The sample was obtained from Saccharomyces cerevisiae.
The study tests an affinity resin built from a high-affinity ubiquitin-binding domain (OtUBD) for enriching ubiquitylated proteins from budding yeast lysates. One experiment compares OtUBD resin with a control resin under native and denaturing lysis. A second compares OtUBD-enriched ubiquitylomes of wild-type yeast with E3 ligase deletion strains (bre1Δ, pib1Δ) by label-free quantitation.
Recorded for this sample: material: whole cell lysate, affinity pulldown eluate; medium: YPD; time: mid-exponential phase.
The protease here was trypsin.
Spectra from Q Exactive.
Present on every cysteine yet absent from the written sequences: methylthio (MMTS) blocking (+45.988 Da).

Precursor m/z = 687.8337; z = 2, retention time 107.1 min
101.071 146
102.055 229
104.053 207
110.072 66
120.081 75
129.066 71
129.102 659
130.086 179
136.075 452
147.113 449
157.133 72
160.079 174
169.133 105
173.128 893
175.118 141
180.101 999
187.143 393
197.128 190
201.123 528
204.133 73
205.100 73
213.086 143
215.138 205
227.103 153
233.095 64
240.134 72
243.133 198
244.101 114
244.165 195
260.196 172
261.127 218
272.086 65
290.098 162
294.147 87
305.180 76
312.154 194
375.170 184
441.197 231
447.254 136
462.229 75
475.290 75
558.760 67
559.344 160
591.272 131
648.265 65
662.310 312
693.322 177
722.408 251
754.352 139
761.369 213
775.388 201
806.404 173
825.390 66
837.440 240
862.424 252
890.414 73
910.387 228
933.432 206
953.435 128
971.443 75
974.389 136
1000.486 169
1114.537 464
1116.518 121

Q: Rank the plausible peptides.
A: IM(+15.99)NYDYGELLK
Confidence in the match: almost certain, 99%

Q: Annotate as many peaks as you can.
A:
Imm-E: 102.055
Imm-M: 104.053
y1-H2O: 129.102
y1-NH3: 130.086
Imm-Y: 136.075
y1: 147.113
b2-CH4SO: 197.128
y2: 260.196
b2: 261.127
b3: 375.170
y5: 559.344
y6: 722.408
y7: 837.440
y9: 1114.537

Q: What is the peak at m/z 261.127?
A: At m/z 261.127 the ion is b2, which denotes the first 2 residues (IM), charge 1+.

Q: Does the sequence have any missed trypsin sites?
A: There are none.

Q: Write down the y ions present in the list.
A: y1, y2, y5, y6, y7 and y9.